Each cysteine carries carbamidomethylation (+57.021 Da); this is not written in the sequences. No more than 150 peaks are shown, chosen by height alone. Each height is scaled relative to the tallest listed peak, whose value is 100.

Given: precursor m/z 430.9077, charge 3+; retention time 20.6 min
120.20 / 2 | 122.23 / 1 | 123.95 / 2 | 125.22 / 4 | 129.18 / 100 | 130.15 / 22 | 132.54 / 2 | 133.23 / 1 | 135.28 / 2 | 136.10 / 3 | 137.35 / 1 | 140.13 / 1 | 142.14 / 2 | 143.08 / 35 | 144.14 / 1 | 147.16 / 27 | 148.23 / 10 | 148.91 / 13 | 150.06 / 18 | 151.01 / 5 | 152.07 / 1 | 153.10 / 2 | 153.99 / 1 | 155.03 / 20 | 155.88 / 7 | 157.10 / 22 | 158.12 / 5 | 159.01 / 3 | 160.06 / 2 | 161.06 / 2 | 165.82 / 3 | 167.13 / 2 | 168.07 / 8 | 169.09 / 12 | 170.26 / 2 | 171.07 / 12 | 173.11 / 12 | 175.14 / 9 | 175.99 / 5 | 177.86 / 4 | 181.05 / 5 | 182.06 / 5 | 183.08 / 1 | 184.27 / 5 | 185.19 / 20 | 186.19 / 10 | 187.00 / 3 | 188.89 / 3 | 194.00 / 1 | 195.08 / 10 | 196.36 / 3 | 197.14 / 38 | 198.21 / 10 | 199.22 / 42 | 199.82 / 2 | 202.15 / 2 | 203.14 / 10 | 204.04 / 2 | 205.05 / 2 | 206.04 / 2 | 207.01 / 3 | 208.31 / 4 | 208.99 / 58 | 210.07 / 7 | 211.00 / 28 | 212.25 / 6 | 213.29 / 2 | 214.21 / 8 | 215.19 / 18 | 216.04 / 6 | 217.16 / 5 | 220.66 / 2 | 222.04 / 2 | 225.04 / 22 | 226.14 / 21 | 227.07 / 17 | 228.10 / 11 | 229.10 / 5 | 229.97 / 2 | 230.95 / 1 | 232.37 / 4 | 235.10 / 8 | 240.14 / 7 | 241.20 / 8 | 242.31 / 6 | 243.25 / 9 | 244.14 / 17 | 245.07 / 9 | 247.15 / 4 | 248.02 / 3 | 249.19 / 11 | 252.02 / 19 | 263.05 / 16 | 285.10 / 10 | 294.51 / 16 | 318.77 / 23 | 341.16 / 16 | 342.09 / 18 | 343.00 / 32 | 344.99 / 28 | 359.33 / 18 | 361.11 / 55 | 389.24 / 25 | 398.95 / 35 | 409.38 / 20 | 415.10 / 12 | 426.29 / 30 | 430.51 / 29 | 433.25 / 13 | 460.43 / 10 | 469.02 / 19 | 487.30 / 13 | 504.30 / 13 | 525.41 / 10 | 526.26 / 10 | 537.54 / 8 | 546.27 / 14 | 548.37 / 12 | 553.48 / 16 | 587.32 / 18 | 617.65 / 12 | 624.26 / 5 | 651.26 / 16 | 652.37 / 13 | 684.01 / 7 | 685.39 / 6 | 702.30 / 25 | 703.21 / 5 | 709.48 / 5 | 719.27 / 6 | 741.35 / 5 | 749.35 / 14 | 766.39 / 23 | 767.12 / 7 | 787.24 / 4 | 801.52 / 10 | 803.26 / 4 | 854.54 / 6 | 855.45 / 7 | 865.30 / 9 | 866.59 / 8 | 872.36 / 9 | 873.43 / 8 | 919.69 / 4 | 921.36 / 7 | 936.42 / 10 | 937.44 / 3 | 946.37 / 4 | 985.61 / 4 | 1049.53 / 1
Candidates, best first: {"KIIAVDM(+15.99)DNKK": "99%"}
Modifications: oxidation on M7; Molecular formula: C55H99N15O18S; Share of listed intensity explained: 19%; Source protein: Zinc-dependent alcohol dehydrogenase AdhE2 (adhE2, I7GBX4); Protein positions: 206-216; Taxon: Mycolicibacterium smegmatis; Measured neutral mass: 1289.701 Da; Residues the ladder does not order: K1-I2, N9-K10
Labelled peaks: 147.16 -> y1, 389.24 -> y3, 504.30 -> y4, 651.26 -> y5, 766.39 -> y6, 865.30 -> y7, 433.25 -> y7(2+), 936.42 -> y8, 469.02 -> y8(2+), 1049.53 -> y9, 426.29 -> b4, 129.18 -> y1-H2O, 487.30 -> y4-NH3, 525.41 -> b5 or y9(2+), 937.44 -> y8 M+1

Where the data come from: The specimen is from Mycolicibacterium smegmatis. The sample: material: whole cells; medium: Middlebrook 7H9; time: mid-exponential phase (OD600 0.8); genotype: wild type. Enzyme used for proteolysis: trypsin. Instrument used: Orbitrap Fusion. Low-resolution MS/MS; allow 0.5 m/z on fragment masses.